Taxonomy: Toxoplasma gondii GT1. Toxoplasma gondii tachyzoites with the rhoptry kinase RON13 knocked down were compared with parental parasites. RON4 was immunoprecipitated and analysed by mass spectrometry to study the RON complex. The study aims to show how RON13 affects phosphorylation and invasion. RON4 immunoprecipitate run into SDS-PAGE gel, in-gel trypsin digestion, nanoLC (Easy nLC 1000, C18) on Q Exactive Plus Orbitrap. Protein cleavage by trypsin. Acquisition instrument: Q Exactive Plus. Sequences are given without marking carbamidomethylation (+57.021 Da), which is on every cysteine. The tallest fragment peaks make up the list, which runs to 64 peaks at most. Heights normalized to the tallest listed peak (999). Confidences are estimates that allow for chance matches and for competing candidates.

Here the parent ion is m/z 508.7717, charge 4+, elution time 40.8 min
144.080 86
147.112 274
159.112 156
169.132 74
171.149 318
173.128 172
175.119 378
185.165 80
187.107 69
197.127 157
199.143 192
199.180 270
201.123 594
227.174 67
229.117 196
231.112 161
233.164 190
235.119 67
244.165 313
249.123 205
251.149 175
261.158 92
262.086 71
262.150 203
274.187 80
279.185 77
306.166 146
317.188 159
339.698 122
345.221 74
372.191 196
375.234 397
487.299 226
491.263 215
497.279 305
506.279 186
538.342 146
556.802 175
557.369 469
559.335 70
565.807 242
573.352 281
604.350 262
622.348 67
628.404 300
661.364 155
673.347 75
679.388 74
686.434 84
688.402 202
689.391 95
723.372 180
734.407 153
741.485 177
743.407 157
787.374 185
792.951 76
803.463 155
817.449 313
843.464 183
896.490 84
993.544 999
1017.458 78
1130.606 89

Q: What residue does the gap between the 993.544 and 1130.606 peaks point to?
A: Here the gap is 137.062, a match for histidine (H) with its residue mass of 137.059.

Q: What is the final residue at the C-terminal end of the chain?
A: R = arginine.

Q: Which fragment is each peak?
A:
m/z 175.119: y1
m/z 345.221: y3
m/z 306.166: y5^2+
m/z 896.490: y8
m/z 993.544: y9
m/z 497.279: y9^2+
m/z 1130.606: y10
m/z 565.807: y10^2+
m/z 622.348: y11^2+
m/z 743.407: y13^2+
m/z 792.951: y14^2+
m/z 843.464: y15^2+
m/z 187.107: b2
m/z 556.802: y10-H2O^2+
m/z 734.407: y13-H2O^2+
m/z 159.112: a2

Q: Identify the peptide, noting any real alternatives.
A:
* VSCTVELLHPTALHEGLR - very strong, 99%